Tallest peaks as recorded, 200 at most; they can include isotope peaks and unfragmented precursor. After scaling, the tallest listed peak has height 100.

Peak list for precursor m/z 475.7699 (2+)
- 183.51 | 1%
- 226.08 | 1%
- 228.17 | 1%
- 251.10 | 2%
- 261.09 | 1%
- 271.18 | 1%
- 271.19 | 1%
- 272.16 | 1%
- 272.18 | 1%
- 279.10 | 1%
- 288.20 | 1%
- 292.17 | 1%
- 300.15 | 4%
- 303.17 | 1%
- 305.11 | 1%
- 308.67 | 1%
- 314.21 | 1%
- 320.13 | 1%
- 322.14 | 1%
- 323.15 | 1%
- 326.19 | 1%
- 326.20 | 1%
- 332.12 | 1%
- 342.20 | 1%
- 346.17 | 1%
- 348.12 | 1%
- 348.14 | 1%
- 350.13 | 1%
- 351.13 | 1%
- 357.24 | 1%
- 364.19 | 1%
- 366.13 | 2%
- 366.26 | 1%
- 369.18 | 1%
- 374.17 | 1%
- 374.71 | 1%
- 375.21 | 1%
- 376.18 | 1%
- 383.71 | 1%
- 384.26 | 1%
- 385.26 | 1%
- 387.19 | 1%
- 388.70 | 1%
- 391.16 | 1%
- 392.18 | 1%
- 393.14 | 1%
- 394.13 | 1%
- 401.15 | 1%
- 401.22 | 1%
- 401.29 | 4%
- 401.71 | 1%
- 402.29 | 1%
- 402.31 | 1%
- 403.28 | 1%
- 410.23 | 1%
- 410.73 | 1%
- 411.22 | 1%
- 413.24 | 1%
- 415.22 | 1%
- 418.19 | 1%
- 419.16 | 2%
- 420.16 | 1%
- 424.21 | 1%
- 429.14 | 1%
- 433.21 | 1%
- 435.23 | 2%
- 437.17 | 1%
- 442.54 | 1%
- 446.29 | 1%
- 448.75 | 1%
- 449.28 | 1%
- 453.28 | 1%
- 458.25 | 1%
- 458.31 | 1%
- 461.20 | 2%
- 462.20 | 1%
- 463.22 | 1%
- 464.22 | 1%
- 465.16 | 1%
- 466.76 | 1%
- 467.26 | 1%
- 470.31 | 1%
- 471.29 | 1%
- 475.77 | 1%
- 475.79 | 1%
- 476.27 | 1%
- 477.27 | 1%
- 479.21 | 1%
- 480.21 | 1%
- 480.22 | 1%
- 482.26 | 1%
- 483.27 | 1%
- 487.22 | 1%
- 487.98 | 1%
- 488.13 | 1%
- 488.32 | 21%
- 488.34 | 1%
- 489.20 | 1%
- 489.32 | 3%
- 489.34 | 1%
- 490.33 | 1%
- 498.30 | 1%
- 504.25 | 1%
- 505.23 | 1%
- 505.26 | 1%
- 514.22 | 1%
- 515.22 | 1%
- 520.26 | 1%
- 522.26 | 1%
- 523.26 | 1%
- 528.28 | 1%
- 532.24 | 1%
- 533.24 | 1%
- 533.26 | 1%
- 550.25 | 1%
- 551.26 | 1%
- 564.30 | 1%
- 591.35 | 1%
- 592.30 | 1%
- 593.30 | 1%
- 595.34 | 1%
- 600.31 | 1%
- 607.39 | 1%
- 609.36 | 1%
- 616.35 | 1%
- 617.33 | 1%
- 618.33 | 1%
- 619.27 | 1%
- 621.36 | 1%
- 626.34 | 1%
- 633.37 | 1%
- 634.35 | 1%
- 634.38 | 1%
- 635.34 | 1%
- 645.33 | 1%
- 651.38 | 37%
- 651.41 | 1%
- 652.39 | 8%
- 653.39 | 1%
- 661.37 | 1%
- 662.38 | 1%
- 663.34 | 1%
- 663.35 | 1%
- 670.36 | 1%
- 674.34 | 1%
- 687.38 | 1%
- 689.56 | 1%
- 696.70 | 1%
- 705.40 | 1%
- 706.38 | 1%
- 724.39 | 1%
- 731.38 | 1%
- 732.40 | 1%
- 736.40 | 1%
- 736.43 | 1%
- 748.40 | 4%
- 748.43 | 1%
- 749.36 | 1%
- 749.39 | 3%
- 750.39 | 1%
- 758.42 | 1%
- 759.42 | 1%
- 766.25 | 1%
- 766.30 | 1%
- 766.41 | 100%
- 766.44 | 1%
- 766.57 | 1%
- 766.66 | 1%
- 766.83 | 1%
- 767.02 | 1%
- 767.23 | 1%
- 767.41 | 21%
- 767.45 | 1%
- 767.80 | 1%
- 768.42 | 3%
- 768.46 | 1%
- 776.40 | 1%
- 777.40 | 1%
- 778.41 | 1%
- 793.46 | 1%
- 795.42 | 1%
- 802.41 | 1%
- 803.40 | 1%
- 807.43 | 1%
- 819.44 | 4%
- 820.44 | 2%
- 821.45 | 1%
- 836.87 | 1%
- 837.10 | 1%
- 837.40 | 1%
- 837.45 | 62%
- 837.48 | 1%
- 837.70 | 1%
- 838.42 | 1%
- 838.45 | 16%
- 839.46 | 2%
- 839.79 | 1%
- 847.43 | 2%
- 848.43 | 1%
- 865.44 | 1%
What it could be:
1) LADYSLIR (99%)
Formula: C43H71N11O13
Monoisotopic mass: 949.5233 Da
Precursor mass error: +2.1 ppm
Share of listed intensity explained: 78%
Cleavages seen: 6 of 7
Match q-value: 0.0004
Order taken from the database: I7-R8
Annotation: 766.41 y(6); 837.45 y(7); 651.38 y(5); 488.32 y(4); 652.39 y(5) 13C; 401.29 y(3); 300.15 b(3); 748.40 y(6)-H2O; 819.44 y(7)-H2O; 489.32 y(4) 13C; 251.10 internal YS; 435.23 a(4); 820.44 y(7)-H2O 13C; 366.13 internal DYS; 348.12 internal DYS-H2O; 288.20 y(2); 384.26 y(3)-NH3; 633.37 y(5)-H2O; 532.24 b(5)-H2O; 471.29 y(4)-NH3; 653.39 y(5) 13C2; 271.18 y(2)-NH3; 550.25 b(5); 634.35 y(5)-NH3; 279.10 internal DY; 475.77 parent²⁺; 466.76 parent-H2O²⁺; 479.21 internal DYSL; 402.29 y(3) 13C; 437.17 internal ADYS; 522.26 a(5); 463.22 b(4); 364.19 internal YSL; 350.13 internal ADY; 467.26 parent-H2O²⁺ 13C; 645.33 b(6)-H2O; 758.42 b(7)-H2O; 476.27 parent²⁺ 13C; 533.24 b(5)-H2O 13C; 385.26 y(3)-NH3 13C; 490.33 y(4) 13C2; 314.21 internal SLI; 480.21 internal DYSL 13C; 551.26 b(5) 13C; 663.34 b(6); 464.22 b(4) 13C; 477.27 internal YSLI; 635.34 a(6); 523.26 a(5) 13C; 470.31 y(4)-H2O; 383.71 y(6)²⁺; 326.19 y(5)²⁺; 759.42 b(7)-H2O 13C; 272.16 a(3)

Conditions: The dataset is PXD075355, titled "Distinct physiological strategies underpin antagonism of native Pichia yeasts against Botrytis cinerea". The study covers Pichia kudriavzevii and Pichia kluyveri. The study examines the physiological strategies by which native Pichia yeasts antagonise the grey mould fungus Botrytis cinerea. Proteomes of Pichia kluyveri and Pichia kudriavzevii grown in mono-culture were profiled by label-free proteomics; only one run per species is deposited here. The sample: material: cells from culture; treatment: mono-culture. Digestion: trypsin. The instrument was timsTOF Pro.